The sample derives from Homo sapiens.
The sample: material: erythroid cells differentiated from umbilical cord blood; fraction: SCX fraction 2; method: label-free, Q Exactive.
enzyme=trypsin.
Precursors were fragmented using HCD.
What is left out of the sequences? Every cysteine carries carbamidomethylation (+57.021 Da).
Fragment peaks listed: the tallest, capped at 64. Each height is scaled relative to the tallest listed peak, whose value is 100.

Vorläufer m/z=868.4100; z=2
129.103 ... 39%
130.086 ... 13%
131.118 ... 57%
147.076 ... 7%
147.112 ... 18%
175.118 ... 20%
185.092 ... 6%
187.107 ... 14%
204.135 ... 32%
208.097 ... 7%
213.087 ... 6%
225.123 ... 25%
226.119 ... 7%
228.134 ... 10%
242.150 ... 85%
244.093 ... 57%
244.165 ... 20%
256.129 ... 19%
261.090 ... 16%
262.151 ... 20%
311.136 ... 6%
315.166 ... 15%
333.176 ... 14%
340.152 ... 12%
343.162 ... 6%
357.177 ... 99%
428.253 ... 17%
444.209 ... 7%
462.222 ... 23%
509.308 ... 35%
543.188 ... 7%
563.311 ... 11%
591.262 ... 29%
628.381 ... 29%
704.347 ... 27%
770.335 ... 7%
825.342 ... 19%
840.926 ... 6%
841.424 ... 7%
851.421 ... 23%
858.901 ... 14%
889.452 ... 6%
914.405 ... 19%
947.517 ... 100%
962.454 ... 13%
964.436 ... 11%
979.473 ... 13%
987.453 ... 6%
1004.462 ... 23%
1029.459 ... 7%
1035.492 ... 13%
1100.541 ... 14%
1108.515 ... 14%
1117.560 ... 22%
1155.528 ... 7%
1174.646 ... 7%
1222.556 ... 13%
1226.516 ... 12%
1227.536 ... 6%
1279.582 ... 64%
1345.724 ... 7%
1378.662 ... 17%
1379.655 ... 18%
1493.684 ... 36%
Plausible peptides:
1) LQDVGNEQFLEEEGK isolated at M+1 (prob. 90%)
PTMs: none | Chemical formula: C74H115N19O29 | Source protein: Threonine synthase-like 1 (THNSL1, Q8IYQ7) | Order not fixed by the main ion series: L1-Q2
Assigned peaks: 147.112 y1 +K, 204.135 y2 +G, 333.176 y3 +E, 462.222 y4 +E, 591.262 y5 +E, 704.347 y6 +L, 851.421 y7 +F, 979.473 y8 +Q, 1108.515 y9 +E, 1222.556 y10 +N, 1279.582 y11 +G, 1378.662 y12 +V, 1493.684 y13 +D, 242.150 b2 +LQ, 357.177 b3 +D, 129.103 y1-H2O, 130.086 y1-NH3, 187.107 y2-NH3, 315.166 y3-H2O, 444.209 y4-H2O, 962.454 y8-NH3, 225.123 b2-NH3, 340.152 b3-NH3, 858.901 p-H2O++, 244.093 int QD, 343.162 int QDV, 1379.655 y12 13C